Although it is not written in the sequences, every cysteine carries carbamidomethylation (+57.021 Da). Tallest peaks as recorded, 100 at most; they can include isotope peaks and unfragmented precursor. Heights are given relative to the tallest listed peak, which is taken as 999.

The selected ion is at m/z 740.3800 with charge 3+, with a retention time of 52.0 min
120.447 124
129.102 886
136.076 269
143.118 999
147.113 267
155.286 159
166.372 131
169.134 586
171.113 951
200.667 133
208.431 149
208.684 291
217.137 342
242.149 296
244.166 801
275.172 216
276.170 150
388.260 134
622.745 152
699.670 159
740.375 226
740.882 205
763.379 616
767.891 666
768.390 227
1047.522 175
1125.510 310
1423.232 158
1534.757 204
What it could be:
- GILGSQEPDFKGVQPYAGMPK	very likely, 90%
Chemical formula: C100H155N25O30S
Theoretical neutral mass: 2218.1092 Da
Cleavages seen: 6 of 20
Protein's organism: Homo sapiens
Order taken from the database: G1-I2, L3-E7, P8-K11, G12-Q14, P15-M19
Fragment annotation: 129.102: y1-H2O, 136.076: immonium Y, 143.118: a2, 147.113: y1, 171.113: b2, 244.166: y2, 276.170: internal FK, 740.375: parent+++, 763.379: y7, 767.891: y14++, 768.390: y14++ M+1, 1047.522: y10, 1534.757: y14

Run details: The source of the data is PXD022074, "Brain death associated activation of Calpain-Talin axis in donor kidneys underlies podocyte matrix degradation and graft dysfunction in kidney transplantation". Taxon: Homo sapiens. Digest: trypsin. The instrument was Q Exactive HF.